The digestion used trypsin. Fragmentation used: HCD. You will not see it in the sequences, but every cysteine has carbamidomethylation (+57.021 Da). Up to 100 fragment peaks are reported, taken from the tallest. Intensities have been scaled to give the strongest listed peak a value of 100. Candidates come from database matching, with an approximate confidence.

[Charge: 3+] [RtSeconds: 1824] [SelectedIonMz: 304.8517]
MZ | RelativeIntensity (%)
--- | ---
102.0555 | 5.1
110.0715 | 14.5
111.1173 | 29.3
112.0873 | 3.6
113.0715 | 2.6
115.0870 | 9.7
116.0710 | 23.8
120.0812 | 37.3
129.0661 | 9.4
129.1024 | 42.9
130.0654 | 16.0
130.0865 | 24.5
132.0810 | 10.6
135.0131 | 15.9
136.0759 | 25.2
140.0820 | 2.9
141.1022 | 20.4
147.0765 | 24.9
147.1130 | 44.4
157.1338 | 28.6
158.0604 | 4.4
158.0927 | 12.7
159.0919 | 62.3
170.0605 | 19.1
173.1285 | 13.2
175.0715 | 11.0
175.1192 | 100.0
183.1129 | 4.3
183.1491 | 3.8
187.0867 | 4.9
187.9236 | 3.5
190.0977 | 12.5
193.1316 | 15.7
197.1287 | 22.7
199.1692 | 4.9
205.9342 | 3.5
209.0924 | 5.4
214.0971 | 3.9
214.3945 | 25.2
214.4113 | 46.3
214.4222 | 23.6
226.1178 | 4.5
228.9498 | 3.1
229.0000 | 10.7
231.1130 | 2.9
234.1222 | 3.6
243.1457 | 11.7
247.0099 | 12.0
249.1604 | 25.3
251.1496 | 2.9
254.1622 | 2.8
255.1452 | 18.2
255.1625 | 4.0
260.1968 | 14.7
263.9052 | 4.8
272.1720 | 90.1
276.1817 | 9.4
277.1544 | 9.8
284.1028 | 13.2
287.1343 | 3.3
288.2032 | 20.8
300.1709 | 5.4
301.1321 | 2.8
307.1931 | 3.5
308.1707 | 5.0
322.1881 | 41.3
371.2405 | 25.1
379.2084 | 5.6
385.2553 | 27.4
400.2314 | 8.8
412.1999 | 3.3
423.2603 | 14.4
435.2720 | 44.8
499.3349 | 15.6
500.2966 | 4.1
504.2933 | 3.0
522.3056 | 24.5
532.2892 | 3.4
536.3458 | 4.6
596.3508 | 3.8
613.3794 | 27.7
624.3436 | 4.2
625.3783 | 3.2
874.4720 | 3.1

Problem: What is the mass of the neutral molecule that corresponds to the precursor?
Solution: Neutral mass: 911.533 Da; formula: (m/z − 1.00728) × 3.

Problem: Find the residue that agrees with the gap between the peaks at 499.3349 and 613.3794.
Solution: With a residue mass of 114.0429, asparagine (N) matches the gap of 114.0445.

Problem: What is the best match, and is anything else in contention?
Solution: LWNKVPR
Confidence: 99%

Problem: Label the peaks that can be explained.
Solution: {"y1": 175.1192, "y2": 272.1720, "imm. W": 159.0919, "y5": 613.3794, "y3": 371.2405, "y2-NH3": 255.1452, "y4": 499.3349, "y1-NH3": 158.0927, "y6(2+)": 400.2314, "b2": 300.1709, "y5-NH3": 596.3508, "imm. R-NH3": 112.0873, "y5(2+)": 307.1931, "y2-H2O": 254.1622}

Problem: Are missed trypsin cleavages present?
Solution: 1 (after K4).

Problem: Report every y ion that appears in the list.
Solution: y1, y2, y3, y4, y5 and y6.

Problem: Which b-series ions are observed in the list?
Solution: b2.

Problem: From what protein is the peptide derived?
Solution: Pre-mRNA-splicing factor ATP-dependent RNA helicase DHX16 (DHX16, O60231, Homo sapiens), residues 66 to 72.